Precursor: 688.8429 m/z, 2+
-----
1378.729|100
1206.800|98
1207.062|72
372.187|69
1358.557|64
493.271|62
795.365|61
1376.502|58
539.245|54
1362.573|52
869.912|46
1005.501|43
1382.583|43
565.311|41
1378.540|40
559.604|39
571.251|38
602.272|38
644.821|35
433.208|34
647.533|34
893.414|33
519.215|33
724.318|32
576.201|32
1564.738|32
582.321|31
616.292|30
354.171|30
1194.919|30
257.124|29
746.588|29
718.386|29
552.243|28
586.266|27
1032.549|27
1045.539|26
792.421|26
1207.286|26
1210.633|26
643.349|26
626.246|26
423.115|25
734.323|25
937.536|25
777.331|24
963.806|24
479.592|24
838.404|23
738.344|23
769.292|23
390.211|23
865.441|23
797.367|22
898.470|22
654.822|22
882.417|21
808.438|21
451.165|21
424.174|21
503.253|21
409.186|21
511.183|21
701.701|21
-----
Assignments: y5 at 372.187, b7-H2O at 552.243, y7 at 582.321, b9 at 738.344, b10 at 795.365, b12 at 1005.501, y13 at 1032.549
Likeliest peptide: GETGPAGPAGPIGPAGA
Estimated confidence: 80%
Alternatives: something unlisted, 20%

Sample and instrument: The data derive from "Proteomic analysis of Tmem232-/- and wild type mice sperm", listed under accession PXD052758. Origin (species): Mus musculus. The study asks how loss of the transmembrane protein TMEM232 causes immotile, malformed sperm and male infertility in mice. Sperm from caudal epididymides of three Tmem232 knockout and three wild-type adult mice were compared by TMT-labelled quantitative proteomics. Recorded for this sample: material: sperm from caudal epididymis; time: 8 weeks old; multiplexed genotypes: Tmem232 knockout and wild type. enzyme=trypsin. The peptides were measured on timsTOF Pro. Charge deconvolution was applied to those fragments whose charge was readable.